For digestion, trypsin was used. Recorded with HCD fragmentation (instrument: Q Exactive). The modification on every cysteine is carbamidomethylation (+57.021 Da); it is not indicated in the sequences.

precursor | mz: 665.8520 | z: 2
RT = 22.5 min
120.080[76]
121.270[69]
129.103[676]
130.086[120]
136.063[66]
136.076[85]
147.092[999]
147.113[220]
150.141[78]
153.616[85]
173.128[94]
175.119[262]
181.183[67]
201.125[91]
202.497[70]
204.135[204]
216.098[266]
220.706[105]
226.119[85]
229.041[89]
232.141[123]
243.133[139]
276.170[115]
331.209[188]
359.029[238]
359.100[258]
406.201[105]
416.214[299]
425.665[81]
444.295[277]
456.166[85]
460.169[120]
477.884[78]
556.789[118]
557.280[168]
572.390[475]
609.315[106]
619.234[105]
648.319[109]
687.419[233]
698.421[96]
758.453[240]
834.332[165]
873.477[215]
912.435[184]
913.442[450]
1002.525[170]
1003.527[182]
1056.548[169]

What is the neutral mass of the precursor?
The value is 1329.689 Da, the product of (m/z − 1.00728) and 2.

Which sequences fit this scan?
  ISQEDADKIVGR [0.99]

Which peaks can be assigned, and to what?
ion	m/z
y1	175.119
y2	232.141
y3	331.209
y4	444.295
y5	572.390
y6	687.419
y7	758.453
y8	873.477
y9	1002.525
y11^2	609.315
b2	201.125
y10-18^2	556.789
y10-17^2	557.280
a2	173.128
int(SQED)	460.169
y9 M+1	1003.527

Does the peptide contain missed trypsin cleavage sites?
Number missed: 1, directly after K8.

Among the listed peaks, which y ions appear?
y1, y2, y3, y4, y5, y6, y7, y8, y9 and y11.

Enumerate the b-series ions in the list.
b2.

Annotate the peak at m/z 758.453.
Assignment for m/z 758.453: y7, i.e. the last 7 residues (ADKIVGR), charge 1+.